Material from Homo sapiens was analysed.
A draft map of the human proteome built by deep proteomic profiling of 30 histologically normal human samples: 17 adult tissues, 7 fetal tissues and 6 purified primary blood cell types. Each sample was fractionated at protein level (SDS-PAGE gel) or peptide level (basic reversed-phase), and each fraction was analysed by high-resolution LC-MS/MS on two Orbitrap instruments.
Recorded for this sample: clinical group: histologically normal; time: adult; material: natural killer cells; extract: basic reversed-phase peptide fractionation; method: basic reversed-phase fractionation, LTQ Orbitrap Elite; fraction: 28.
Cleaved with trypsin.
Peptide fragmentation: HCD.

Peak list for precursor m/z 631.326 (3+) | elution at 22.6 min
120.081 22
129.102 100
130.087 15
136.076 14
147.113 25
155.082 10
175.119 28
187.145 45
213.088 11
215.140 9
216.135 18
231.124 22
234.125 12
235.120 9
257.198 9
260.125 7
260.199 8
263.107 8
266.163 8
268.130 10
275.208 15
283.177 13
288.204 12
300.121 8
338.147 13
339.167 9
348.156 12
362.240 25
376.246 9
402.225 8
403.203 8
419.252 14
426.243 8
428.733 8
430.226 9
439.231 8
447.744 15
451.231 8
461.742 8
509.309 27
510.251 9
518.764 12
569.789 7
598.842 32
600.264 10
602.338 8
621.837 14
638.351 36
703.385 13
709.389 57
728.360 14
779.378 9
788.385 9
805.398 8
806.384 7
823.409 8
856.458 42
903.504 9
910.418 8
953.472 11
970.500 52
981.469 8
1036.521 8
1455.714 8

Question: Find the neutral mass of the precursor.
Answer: The m/z less the proton mass (1.00728), all multiplied by 3, is 1890.956 Da.

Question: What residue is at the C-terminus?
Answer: Lysine, i.e. K.

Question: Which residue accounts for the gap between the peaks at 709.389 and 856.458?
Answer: Peak-to-peak difference 147.069; matches phenylalanine (F), residue mass 147.068.

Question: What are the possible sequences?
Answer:
1. (carb)-KKHPDSSVNFAEFSKK: 99%

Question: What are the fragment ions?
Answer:
m/z 147.11: y1
m/z 275.21: y2
m/z 362.24: y3
m/z 509.31: y4
m/z 638.35: y5
m/z 709.39: y6
m/z 856.46: y7
m/z 428.73: y7^2+
m/z 970.50: y8
m/z 1455.71: y13
m/z 728.36: y13^2+
m/z 823.41: b7
m/z 461.74: b8^2+
m/z 1036.52: b9
m/z 518.76: b9^2+
m/z 129.10: y1-H2O
m/z 130.09: y1-NH3
m/z 257.20: y2-H2O
m/z 953.47: y8-NH3
m/z 788.39: y14-NH3^2+
m/z 283.18: b2-NH3
m/z 419.25: b3-H2O
m/z 805.40: b7-H2O
m/z 806.38: b7-NH3
m/z 403.20: b7-H2O^2+
m/z 510.25: b9-NH3^2+
m/z 213.09: int(PD)
m/z 216.14: int(SK)
m/z 235.12: int(HP)
m/z 266.16: int(KH)
m/z 300.12: int(PDS)
m/z 348.16: int(FAE)
m/z 600.26: int(PDSSVN)
m/z 120.08: immonium F